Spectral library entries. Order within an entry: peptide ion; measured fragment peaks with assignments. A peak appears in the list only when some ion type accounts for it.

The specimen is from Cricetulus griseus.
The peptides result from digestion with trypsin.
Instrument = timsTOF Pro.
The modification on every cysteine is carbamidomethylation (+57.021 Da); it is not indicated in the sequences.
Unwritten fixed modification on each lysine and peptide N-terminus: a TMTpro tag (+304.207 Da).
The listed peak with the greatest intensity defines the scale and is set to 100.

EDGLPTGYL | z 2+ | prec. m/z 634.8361
136.077 100 imm. Y
159.078 3 int. TG
434.256 3 b1
549.284 9 b2
606.304 44 b3
691.392 33 a4
719.387 71 b4
816.448 2 b5
946.519 2 a7
974.517 5 b7
Assignment confidence: confident

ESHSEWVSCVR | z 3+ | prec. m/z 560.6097
110.072 100 imm. H
159.092 68 imm. W
434.254 12 b1
503.277 5 b2-18
504.229 4 y4-17
521.280 35 b2
620.316 18 y5
658.345 4 b3
727.362 8 b4-18
745.382 6 b4
806.397 21 y6
935.438 8 y7
1004.454 5 y8-18
1022.478 9 y8
Assignment confidence: confident

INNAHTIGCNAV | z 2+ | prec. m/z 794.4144
110.073 56 imm. H
469.261 8 b6-18^2
534.814 5 b7^2
646.380 9 b3
717.420 35 b4
826.481 5 a5
854.480 14 b5
955.530 23 b6
1050.611 8 b7-18
1051.600 6 b7-17
1125.639 6 b8
1371.706 12 a10
1399.696 25 b10
1452.740 5 b11-18
1470.746 17 b11
1587.830 100 precursor
Assignment confidence: confident